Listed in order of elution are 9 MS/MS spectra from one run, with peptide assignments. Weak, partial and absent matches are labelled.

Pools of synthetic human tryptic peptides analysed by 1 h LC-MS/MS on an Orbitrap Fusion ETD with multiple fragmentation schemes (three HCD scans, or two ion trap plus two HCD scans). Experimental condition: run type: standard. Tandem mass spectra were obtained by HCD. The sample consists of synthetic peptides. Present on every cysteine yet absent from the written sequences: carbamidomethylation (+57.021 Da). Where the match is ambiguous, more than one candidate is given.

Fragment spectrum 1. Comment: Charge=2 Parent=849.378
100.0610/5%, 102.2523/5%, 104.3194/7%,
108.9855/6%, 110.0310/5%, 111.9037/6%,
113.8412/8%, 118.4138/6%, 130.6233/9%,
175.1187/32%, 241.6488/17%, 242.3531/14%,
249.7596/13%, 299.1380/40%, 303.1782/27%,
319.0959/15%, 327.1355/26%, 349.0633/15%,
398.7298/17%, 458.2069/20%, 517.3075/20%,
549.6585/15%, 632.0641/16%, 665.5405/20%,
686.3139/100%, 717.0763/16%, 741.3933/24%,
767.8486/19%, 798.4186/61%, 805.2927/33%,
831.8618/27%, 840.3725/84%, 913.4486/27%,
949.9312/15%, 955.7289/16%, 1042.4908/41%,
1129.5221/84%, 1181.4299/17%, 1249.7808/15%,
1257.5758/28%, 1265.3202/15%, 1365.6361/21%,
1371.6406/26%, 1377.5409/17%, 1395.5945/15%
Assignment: YYNQSEDGSHTIQR
Chance of being right: 0.99
PTMs: none | Chemical formula: C71H104N22O27 | Calculated mass: 1696.7441 Da | Explained intensity: 63% | Cleavages seen: 11 of 13
Marked peaks: y1 = 175.1187 | a2 = 299.1380 | y2 = 303.1782 | b2 = 327.1355 | y4 = 517.3075 | y12^2 = 686.3139 | y6 = 741.3933 | y13^2 = 767.8486 | y7 = 798.4186 | parent-H2O^2 = 840.3725 | y8 = 913.4486 | y9 = 1042.4908 | y10 = 1129.5221 | b10 = 1181.4299 | y11 = 1257.5758 | y12 = 1371.6406 | b12 = 1395.5945

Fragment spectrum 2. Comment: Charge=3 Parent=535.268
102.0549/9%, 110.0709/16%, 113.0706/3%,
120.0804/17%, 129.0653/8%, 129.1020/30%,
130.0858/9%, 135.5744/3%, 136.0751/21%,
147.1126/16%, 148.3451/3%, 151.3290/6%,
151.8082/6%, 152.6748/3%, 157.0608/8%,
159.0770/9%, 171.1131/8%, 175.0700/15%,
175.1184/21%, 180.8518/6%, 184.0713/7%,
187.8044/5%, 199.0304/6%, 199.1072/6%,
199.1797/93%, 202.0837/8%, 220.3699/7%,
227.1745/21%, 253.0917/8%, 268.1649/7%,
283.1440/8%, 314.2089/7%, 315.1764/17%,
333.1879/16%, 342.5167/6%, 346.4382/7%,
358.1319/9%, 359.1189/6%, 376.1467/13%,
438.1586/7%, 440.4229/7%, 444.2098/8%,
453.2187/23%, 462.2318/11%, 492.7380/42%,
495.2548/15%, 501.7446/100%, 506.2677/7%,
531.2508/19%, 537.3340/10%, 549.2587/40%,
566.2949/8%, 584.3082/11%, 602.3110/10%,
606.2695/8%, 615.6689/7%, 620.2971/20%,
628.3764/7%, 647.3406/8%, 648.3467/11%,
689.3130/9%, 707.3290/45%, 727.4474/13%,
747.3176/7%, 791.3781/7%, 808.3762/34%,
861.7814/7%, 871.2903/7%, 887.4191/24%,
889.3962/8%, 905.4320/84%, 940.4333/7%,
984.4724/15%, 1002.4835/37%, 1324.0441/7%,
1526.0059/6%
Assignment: LLSSSNPPTSASESAR
Chance of being right: 0.99
PTMs: none | Chemical formula: C65H110N20O27 | Calculated mass: 1602.7849 Da | Explained intensity: 66% | Cleavages seen: 11 of 15
Marked peaks: Imm-E = 102.0549 | int. SS-H2O = 157.0608 | int. SA = 159.0770 | int. PT-CO = 171.1131 | int. SS = 175.0700 | y1 = 175.1184 | int. SN-H2O = 184.0713 | int. PT = 199.1072 | a2 = 199.1797 | int. SN = 202.0837 | b2 = 227.1745 | b3 = 314.2089 | y3-H2O = 315.1764 | y3 = 333.1879 | int. SSSN = 376.1467 | y9-H2O^2 = 444.2098 | y9^2 = 453.2187 | y4 = 462.2318 | y10-H2O^2 = 492.7380 | y10^2 = 501.7446 | y5-H2O = 531.2508 | y5 = 549.2587 | b6 = 602.3110 | y6 = 620.2971 | y14^2 = 689.3130 | y7 = 707.3290 | y8 = 808.3762 | y9-H2O = 887.4191 | y9 = 905.4320 | y10-H2O = 984.4724 | y10 = 1002.4835

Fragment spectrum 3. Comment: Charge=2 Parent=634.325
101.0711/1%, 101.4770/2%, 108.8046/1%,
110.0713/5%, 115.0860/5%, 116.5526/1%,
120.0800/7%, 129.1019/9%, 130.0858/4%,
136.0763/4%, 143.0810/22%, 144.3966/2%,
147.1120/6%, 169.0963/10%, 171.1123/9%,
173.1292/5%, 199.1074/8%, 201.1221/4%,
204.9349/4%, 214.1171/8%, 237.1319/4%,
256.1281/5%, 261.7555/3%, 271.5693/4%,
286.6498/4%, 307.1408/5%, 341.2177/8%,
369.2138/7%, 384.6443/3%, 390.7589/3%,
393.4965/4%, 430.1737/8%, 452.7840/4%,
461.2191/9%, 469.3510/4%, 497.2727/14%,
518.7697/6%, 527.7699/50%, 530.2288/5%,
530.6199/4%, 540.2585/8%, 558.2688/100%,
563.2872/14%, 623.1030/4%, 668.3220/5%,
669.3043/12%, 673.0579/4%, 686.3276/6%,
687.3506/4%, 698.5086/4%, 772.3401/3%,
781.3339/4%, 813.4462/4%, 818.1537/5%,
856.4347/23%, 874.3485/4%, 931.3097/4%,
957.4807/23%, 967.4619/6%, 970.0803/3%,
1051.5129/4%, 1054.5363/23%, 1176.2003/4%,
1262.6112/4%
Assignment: AAAPTGLQPPGCK
Chance of being right: 0.99
PTMs: only the fixed ones | Chemical formula: C54H90N16O17S | Calculated mass: 1266.6391 Da | Explained intensity: 70% | Cleavages seen: 9 of 12
Marked peaks: Imm-Q = 101.0711 | a2 = 115.0860 | y1-H2O = 129.1019 | y1-NH3 = 130.0858 | b2 = 143.0810 | y1 = 147.1120 | int. AP = 169.0963 | int. GL = 171.1123 | int. PT = 199.1074 | b3 = 214.1171 | int. PTG = 256.1281 | y2 = 307.1408 | int. PTGL = 369.2138 | y4 = 461.2191 | int. PTGLQ = 497.2727 | y10-H2O^2 = 518.7697 | y10^2 = 527.7699 | y5 = 558.2688 | y11^2 = 563.2872 | y6-NH3 = 669.3043 | y6 = 686.3276 | y8 = 856.4347 | y9 = 957.4807 | y10 = 1054.5363

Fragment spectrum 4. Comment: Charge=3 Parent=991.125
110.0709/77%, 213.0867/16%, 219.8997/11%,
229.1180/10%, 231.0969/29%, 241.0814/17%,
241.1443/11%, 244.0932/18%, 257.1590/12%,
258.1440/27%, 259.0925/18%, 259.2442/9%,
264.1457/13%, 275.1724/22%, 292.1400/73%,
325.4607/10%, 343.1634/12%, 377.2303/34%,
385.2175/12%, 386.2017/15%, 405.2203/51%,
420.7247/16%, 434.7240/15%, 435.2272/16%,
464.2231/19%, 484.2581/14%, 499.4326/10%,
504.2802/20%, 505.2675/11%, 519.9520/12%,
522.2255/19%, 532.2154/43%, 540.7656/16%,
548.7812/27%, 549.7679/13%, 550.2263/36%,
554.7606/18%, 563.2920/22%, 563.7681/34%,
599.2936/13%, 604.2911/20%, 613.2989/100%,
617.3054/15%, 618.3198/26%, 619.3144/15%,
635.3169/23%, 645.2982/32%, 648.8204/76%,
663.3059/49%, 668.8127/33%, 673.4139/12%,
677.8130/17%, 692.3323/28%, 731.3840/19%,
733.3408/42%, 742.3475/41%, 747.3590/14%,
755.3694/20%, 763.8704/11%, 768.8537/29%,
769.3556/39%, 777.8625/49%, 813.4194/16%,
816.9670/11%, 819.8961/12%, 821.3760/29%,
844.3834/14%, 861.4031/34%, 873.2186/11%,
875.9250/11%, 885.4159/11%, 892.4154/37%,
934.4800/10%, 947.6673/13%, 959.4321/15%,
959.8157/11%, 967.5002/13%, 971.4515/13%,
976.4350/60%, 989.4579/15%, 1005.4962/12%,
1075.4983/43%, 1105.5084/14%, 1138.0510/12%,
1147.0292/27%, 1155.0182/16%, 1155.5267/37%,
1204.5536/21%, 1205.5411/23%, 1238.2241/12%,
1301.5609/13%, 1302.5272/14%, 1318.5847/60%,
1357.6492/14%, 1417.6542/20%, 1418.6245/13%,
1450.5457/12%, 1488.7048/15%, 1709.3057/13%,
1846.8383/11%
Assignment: EEPGHIPTQHVEEAVNEVDNENTQQK
Chance of being right: 0.99
PTMs: none | Chemical formula: C123H191N37O49 | Calculated mass: 2970.3591 Da | Explained intensity: 62% | Cleavages seen: 18 of 25
Marked peaks: Imm-H = 110.0709 | int. VE = 229.1180 | a2 = 231.0969 | b2-H2O = 241.0814 | int. NE = 244.0932 | y2-H2O = 257.1590 | y2-NH3 = 258.1440 | b2 = 259.0925 | y2 = 275.1724 | int. PGH = 292.1400 | int. VNE = 343.1634 | y3-H2O = 385.2175 | y3-NH3 = 386.2017 | int. PTQH = 464.2231 | y4 = 504.2802 | b5-H2O = 532.2154 | b5 = 550.2263 | b10-H2O^2 = 554.7606 | int. PTQHV = 563.2920 | b10^2 = 563.7681 | b11-H2O^2 = 604.2911 | b11^2 = 613.2989 | y5 = 618.3198 | a6 = 635.3169 | b6-H2O = 645.2982 | b6 = 663.3059 | b12-H2O^2 = 668.8127 | b12^2 = 677.8130 | int. PTQHVE = 692.3323 | b13-H2O^2 = 733.3408 | b13^2 = 742.3475 | y6 = 747.3590 | b14-H2O^2 = 768.8537 | b14-NH3^2 = 769.3556 | b14^2 = 777.8625 | y7-NH3 = 844.3834 | b8 = 861.4031 | b9-H2O = 971.4515 | y8 = 976.4350 | b9 = 989.4579 | y9 = 1075.4983 | y20^2 = 1155.0182 | y20^2 13C = 1155.5267 | y10 = 1204.5536 | y11-NH3 = 1301.5609 | y11 = 1318.5847 | y12 = 1417.6542 | y13 = 1488.7048

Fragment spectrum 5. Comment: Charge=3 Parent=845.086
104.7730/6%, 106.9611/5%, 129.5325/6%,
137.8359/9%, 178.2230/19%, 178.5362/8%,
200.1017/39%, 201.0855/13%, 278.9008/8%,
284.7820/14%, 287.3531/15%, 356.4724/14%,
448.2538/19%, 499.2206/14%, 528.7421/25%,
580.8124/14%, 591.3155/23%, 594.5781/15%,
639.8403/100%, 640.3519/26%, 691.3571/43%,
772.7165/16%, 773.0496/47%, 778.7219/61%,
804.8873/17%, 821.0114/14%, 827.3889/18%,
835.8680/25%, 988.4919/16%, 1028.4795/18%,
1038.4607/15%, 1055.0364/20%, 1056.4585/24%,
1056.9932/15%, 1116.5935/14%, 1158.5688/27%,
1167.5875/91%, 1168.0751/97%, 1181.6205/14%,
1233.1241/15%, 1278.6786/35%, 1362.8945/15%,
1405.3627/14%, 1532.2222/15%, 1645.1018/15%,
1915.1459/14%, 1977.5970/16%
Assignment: AQPQDSATFAHTPPPAQATPAPGFK
Chance of being right: 0.60
Marked peaks: b2 = 200.1017 | y4 = 448.2538 | y12^2 = 591.3155 | y13^2 = 639.8403 | y23^3 = 778.7219 | y20-H2O^2 = 988.4919 | y23-H2O^2 = 1158.5688 | y23^2 = 1167.5875 | y12 = 1181.6205 | y13 = 1278.6786

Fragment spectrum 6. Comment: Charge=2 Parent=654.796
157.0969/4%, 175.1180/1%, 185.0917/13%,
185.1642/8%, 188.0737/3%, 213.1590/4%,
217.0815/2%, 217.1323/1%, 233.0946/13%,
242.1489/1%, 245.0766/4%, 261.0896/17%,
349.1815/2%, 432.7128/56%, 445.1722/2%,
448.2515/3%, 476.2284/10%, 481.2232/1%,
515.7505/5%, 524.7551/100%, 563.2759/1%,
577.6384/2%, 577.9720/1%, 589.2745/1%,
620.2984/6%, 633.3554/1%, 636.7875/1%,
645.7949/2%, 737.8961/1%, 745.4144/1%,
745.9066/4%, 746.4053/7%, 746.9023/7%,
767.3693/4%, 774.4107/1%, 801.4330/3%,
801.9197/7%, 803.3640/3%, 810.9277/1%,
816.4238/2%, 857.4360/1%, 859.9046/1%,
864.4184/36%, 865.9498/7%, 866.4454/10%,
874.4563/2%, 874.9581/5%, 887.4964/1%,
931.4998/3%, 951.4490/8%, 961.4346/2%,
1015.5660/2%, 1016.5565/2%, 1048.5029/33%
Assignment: MEPSPFGDVSSR
Chance of being right: 0.99
PTMs: none | Chemical formula: C55H85N15O20S | Calculated mass: 1307.5816 Da | Explained intensity: 76% | Cleavages seen: 10 of 11
Marked peaks: int. PS-CO = 157.0969 | y1 = 175.1180 | int. PS = 185.0917 | a2 = 233.0946 | b2 = 261.0896 | y3 = 349.1815 | y8^2 = 432.7128 | b4 = 445.1722 | y4 = 448.2515 | y9^2 = 476.2284 | y10-H2O^2 = 515.7505 | y10^2 = 524.7551 | y5 = 563.2759 | y11^2 = 589.2745 | y6 = 620.2984 | parent-H2O^2 = 645.7949 | y7 = 767.3693 | y8 = 864.4184 | y9 = 951.4490 | y10 = 1048.5029

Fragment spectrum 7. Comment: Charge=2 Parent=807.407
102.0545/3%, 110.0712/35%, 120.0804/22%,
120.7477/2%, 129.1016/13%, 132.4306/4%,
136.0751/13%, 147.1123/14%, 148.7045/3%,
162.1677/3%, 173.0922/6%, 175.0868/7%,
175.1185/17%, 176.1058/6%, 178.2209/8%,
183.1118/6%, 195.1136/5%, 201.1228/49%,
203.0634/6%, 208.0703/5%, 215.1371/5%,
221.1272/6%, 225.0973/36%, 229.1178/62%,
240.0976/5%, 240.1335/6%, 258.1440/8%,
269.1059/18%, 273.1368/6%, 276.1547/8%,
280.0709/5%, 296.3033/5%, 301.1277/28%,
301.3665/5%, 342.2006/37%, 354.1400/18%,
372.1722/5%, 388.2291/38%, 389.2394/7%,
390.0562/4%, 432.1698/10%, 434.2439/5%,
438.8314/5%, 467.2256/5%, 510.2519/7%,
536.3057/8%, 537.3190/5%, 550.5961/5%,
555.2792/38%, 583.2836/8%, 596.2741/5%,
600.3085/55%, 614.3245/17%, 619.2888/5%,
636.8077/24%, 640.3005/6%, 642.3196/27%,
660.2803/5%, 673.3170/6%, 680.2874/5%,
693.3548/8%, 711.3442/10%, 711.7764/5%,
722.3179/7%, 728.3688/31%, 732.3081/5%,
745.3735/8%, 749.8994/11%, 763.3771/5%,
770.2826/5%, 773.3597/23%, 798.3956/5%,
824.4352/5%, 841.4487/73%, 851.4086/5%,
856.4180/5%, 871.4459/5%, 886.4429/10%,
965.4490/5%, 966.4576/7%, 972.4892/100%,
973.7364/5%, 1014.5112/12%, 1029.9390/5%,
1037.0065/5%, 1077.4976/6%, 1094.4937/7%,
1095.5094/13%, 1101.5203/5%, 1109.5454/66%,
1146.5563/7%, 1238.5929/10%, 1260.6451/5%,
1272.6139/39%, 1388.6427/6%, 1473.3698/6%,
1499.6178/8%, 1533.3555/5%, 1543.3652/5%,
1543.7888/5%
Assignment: DLIYHMLQPDVNR
Chance of being right: 0.99
PTMs: none | Chemical formula: C71H112N20O21S | Calculated mass: 1612.8032 Da | Explained intensity: 65% | Cleavages seen: 10 of 12
Marked peaks: Imm-H = 110.0712 | Imm-Y = 136.0751 | y1 = 175.1185 | a2 = 201.1228 | b2 = 229.1178 | int. HM = 269.1059 | int. YH = 301.1277 | b3 = 342.2006 | y3 = 388.2291 | int. YHM = 432.1698 | int. HMLQ = 510.2519 | y9^2 = 555.2792 | y5-NH3 = 583.2836 | y5 = 600.3085 | a5 = 614.3245 | y10^2 = 636.8077 | b5 = 642.3196 | y11^2 = 693.3548 | y6-NH3 = 711.3442 | y6 = 728.3688 | a6 = 745.3735 | y12^2 = 749.8994 | b6 = 773.3597 | parent-H2O^2 = 798.3956 | y7-NH3 = 824.4352 | y7 = 841.4487 | b7 = 886.4429 | y8 = 972.4892 | b8 = 1014.5112 | y9 = 1109.5454 | y10 = 1272.6139

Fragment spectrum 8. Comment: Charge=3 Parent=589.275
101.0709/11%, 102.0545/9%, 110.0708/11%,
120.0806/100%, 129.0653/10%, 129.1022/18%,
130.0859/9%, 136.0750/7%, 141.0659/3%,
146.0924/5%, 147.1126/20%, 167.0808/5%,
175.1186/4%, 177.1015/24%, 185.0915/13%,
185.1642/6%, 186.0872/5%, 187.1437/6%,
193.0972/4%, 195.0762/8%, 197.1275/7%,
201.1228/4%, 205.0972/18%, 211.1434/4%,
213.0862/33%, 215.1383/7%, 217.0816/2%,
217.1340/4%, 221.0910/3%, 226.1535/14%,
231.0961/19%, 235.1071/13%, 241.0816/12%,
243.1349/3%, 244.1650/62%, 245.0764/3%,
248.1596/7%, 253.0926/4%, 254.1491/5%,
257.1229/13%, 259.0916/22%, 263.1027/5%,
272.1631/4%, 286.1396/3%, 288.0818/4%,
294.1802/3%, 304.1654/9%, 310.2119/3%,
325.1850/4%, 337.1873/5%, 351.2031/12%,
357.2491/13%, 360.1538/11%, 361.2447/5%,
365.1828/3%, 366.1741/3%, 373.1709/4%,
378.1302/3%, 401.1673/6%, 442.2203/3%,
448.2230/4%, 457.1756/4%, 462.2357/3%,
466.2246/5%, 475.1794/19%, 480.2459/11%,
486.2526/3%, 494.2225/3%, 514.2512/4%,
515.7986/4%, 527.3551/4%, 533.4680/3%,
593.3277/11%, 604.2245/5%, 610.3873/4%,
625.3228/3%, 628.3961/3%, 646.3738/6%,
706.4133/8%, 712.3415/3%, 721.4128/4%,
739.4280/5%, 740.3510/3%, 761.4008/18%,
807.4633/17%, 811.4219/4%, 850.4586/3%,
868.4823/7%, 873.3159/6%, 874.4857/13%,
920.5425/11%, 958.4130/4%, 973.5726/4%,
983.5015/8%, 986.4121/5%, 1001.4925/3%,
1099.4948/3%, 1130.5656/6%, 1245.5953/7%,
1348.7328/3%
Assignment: EEFPDFDEETGILPK
Chance of being right: 0.90
PTMs: none | Chemical formula: C80H116N16O29 | Calculated mass: 1764.8094 Da | Explained intensity: 43% | Cleavages seen: 6 of 14
Marked peaks: a1 = 102.0545 | Imm-F = 120.0806 | y1-H2O = 129.1022 | y1-NH3 = 130.0859 | y1 = 147.1126 | y2-H2O = 226.1535 | a2 = 231.0961 | b2-H2O = 241.0816 | y2 = 244.1650 | b2 = 259.0916 | y3 = 357.2491 | int. FPD = 360.1538 | int. DFD = 378.1302 | int. PDFD = 475.1794 | y5 = 527.3551 | int. PDFDE = 604.2245 | y6-H2O = 610.3873 | y6 = 628.3961 | y7-H2O = 739.4280 | y8-H2O = 868.4823 | y9-H2O = 983.5015 | y10-H2O = 1130.5656 | y11-H2O = 1245.5953

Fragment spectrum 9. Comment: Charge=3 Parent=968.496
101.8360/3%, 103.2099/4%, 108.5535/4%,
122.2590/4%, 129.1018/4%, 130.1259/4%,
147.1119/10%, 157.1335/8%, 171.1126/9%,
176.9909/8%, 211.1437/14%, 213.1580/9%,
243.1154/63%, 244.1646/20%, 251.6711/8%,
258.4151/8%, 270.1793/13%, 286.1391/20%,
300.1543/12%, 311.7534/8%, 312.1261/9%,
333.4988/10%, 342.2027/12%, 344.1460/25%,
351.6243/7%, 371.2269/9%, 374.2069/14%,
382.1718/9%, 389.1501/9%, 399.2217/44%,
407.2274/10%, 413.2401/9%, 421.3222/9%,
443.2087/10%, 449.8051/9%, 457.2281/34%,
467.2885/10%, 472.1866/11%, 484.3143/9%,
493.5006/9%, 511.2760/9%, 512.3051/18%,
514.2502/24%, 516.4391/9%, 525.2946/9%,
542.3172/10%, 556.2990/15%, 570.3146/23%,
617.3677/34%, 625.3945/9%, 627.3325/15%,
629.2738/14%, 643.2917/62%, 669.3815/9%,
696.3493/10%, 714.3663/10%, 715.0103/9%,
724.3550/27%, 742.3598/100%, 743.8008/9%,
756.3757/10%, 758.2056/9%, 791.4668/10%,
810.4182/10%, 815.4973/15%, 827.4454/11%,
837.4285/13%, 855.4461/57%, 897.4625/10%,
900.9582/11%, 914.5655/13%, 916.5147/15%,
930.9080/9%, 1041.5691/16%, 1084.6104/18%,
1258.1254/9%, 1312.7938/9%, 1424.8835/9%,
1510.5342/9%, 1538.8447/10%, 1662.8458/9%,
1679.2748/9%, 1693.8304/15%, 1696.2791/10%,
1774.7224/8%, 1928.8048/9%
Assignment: VCETVYQGSNLNPDLGELVVVPLYPK
Chance of being right: 0.90
PTMs: only the fixed ones | Chemical formula: C131H207N31O41S | Calculated mass: 2902.4786 Da | Explained intensity: 10% | Cleavages seen: 7 of 25
Marked peaks: y1-H2O = 129.1018 | y1 = 147.1119 | y2 = 244.1646 | b3 = 389.1501 | y3 = 407.2274 | b4-H2O = 472.1866 | y5 = 617.3677 | y7 = 815.4973 | y8 = 914.5655